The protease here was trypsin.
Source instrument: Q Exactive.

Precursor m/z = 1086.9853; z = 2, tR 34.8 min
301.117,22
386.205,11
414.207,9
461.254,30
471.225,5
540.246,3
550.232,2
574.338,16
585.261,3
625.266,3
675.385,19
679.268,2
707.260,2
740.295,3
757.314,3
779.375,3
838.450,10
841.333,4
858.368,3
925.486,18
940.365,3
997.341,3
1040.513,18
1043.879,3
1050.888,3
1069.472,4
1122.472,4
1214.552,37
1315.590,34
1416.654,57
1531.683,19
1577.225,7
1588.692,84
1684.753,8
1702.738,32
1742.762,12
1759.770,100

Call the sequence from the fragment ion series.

With m/z 1086.9853 and charge 2+, the precursor has a neutral mass of 2171.956 Da.

y ladder from the C-terminus, baseline water + proton = 19.018:
y? 461.254: +442.236 = residues left unassigned
y? 574.338: +113.084 = L/I
y? 675.385: +101.047 = T
y? 838.450: +163.065 = Y
y? 925.486: +87.036 = S
y? 1040.513: +115.027 = D
y? 1214.552: +174.039 = residues left unassigned
y? 1315.590: +101.038 = T
y? 1416.654: +101.064 = T
y? 1531.683: +115.029 = D
y? 1588.692: +57.009 = G
y? 1702.738: +114.046 = N
y? 1759.770: +57.032 = G
Mass difference, last y ion to MH+: 413.19 = residues left unassigned

With a proton (1.007) as the starting point, the b ladder from the N-terminus reads:
b? 301.117: +300.110 = a gap (could be H + Y, or N + W, in either order)
b? 414.207: +113.090 = L/I
b? 471.225: +57.018 = G
b? 585.261: +114.036 = N
b? 757.314: +172.053 = a gap (could be D + G, in either order)
b? 858.368: +101.054 = T

What the steps support is <gap 300.110>LGNGDTT<gap 174.039>DSYTL<gap 442.236>; they leave the rest open. Read L as L or I.

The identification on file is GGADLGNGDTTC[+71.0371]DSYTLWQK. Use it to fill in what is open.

- GGAD: calculated 300.107, observed 300.110
- C[+71.0371]: calculated 174.046, observed 174.039
- WQK: calculated 442.233, observed 442.236
Total: 2171.943 Da calculated, 2171.956 Da from the precursor.

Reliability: 90%
Peak labels: {"301.117": "b4+", "386.205": "a5+", "414.207": "b5+", "461.254": "y3+", "471.225": "b6+", "574.338": "y4+", "585.261": "b7+", "625.266": "b8-NH3+", "675.385": "y5+", "740.295": "b9-NH3+", "757.314": "b9+", "838.450": "y6+", "841.333": "b10-NH3+", "858.368": "b10+", "925.486": "y7+", "1040.513": "y8+", "1214.552": "y9+", "1315.590": "y10+", "1416.654": "y11+", "1531.683": "y12+", "1588.692": "y13+", "1684.753": "y14-H2O+", "1702.738": "y14+", "1742.762": "y15-NH3+", "1759.770": "y15+"}